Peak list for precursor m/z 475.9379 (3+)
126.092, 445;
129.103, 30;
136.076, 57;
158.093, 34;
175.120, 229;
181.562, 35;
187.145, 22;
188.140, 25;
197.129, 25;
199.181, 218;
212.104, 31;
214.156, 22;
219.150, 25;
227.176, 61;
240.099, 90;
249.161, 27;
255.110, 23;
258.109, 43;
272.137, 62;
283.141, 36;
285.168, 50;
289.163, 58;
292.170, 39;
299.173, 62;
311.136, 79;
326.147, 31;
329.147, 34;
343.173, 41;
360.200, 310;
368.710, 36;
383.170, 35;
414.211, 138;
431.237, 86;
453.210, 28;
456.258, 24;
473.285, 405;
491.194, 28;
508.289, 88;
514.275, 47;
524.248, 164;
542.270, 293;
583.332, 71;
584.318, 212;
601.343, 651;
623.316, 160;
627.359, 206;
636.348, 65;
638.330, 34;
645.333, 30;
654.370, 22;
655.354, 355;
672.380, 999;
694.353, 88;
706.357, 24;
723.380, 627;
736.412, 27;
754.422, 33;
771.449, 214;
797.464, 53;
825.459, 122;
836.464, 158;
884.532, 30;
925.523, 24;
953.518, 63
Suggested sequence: RQEQLK(+42.01)QLANR
Match probability: 0.99
Runners-up: -
Chemical formula: C59H104N22O19; Calculated monoisotopic mass: 1424.7848 Da; Explained intensity: 55%; Organism: Saccharomyces cerevisiae; Observed mass: 1424.792 Da; Residues whose order the peaks leave open: R1-Q2
Fragment matches:
601.34: y5
126.09: immonium K(ac)-NH3
473.29: y4
655.35: b5
360.20: y3
542.27: b4
175.12: y1
771.45: y6
584.32: y5-NH3
627.36: a5
414.21: b3
825.46: b6
240.10: internal QE-H2O
953.52: b7
272.14: y2-NH3
299.17: internal K(+42.01)Q
289.16: y2
797.46: a6
285.17: b2
514.28: a4
258.11: internal QE
343.17: y3-NH3
638.33: b5-NH3
158.09: y1-NH3
754.42: y6-NH3
884.53: y7
456.26: y4-NH3
925.52: a7

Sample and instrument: The sample was prepared from Saccharomyces cerevisiae. Conditions of this sample: material: cells; medium: medium lacking leucine and uracil. The enzyme used for digestion was trypsin. Instrument = Orbitrap Eclipse; fragmentation = HCD.